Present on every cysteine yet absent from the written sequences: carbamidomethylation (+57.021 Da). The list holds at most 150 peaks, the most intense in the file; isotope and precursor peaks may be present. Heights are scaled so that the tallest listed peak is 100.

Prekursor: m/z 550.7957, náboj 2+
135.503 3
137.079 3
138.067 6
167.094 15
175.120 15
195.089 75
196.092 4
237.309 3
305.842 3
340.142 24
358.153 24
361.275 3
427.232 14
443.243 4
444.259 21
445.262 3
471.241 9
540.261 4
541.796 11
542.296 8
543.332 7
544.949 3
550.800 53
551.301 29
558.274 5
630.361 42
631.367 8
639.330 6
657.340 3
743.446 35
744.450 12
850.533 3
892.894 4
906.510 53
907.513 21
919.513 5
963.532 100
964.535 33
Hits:
  HGYIKPETR [75%]
Annotation:
167.094  a2
175.120  y1
195.089  b2
196.092  b2 13C
340.142  b3-H2O
358.153  b3
443.243  a4
471.241  b4
541.796  prec-H2O^2
542.296  prec-H2O^2 13C
550.800  prec^2
551.301  prec^2 13C
630.361  y5
631.367  y5 13C
743.446  y6
744.450  y6 13C
906.510  y7
907.513  y7 13C
963.532  y8
964.535  y8 13C

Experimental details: Enzymatic digestion was performed using trypsin. Mass spectrometer: Orbitrap Exploris 480. Fragmentation method: HCD.